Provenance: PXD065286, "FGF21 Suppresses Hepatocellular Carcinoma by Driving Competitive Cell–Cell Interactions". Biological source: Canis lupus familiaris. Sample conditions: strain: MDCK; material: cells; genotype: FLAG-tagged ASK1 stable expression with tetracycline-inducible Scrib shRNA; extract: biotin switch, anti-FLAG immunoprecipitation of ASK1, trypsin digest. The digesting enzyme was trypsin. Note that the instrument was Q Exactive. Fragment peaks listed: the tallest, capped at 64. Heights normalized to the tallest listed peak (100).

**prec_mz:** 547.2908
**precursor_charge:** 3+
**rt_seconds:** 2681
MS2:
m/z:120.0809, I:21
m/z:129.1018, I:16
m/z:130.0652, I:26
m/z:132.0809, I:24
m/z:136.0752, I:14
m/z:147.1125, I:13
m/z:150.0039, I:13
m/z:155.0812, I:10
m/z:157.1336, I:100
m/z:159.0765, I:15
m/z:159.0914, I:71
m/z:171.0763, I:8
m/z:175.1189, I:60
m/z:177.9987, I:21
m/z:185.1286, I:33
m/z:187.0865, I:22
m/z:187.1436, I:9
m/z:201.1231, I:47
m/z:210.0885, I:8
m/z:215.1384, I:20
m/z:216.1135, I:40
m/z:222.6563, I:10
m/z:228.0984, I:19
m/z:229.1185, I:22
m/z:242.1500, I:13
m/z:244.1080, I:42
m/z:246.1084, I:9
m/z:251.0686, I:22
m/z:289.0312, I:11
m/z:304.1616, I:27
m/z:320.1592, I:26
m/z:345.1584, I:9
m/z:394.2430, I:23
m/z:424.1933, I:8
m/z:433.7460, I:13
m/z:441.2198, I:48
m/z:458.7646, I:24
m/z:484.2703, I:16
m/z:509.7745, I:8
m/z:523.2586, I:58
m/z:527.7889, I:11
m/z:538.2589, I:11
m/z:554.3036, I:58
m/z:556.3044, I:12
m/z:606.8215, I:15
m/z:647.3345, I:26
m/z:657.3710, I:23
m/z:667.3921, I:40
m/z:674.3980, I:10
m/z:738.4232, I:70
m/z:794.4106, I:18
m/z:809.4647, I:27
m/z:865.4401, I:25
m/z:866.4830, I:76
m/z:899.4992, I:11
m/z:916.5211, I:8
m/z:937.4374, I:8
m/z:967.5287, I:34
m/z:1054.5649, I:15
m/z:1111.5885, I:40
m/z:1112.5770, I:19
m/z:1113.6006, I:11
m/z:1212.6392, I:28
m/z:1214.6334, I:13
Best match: ALGWTGSTGAALLHER (99%)
Calculated monoisotopic mass: 1638.8478 Da
Precursor mass error: +1.7 ppm
Share of listed intensity explained: 59%
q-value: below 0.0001
Neutral mass: 1638.851 Da
Annotated peaks: a2+ (157.1336) | y8+ (866.4830) | immonium W (159.0914) | y6+ (738.4232) | y1+ (175.1189) | y4+ (554.3036) | y3+ (441.2198) | int(GW) (244.1080) | y11+ (1111.5885) | int(GW-CO) (216.1135) | y5+ (667.3921) | y9+ (967.5287) | b2+ (185.1286) | y12+ (1212.6392) | y7+ (809.4647) | y2+ (304.1616) | int(TGS-H2O) (228.0984) | y9++ (484.2703) | int(TG) (159.0765) | y10+ (1054.5649) | y12++ (606.8215) | y8++ (433.7460) | b3+ (242.1500) | y11++ (556.3044) | y10++ (527.7889) | int(GWT) (345.1584) | int(TGS) (246.1084) | y3-NH3+ (424.1933)